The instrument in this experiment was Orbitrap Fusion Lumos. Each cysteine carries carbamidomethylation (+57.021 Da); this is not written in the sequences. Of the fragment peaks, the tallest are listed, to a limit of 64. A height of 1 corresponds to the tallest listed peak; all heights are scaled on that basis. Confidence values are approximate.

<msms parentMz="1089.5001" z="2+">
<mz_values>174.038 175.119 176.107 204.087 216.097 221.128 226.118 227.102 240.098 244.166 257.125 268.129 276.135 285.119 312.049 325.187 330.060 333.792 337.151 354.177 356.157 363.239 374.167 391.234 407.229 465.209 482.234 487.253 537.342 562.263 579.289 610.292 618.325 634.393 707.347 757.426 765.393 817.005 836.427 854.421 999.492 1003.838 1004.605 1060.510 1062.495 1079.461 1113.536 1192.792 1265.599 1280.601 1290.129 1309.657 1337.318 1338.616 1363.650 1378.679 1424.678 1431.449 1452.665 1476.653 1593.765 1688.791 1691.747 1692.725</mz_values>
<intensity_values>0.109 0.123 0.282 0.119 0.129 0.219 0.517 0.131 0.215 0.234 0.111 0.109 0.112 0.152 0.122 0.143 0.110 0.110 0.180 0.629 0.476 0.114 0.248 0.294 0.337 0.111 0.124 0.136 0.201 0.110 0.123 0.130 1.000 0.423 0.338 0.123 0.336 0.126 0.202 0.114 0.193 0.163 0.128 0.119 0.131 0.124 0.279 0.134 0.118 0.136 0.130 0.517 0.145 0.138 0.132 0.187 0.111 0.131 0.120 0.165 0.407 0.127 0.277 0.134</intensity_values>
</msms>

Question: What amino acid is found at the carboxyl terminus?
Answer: Lysine, i.e. K.

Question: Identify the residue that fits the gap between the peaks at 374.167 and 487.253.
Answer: Measured gap 113.086 versus residue mass 113.084: a match to leucine or isoleucine (L/I).

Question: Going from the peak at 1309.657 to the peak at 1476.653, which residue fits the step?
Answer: The interval measures 166.996 and matches serine (S) with phosphorylation, residue mass 166.998.

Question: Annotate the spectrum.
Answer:
  407.229 y3
  618.325 y5
  765.393 y6
  836.427 y7
  999.492 y8
  1113.536 y9
  1309.657 y11
  1476.653 y12
  1691.747 y14
  216.097 b2
  374.167 b4
  487.253 b5
  1378.679 y12-H3PO4
  1593.765 y14-H3PO4
  285.119 b3-H2O
  356.157 b4-H2O
  1692.725 y14 13C

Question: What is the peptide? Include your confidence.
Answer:
1) TNSAISQS[Phospho]PVNYAFPNPYK | 99%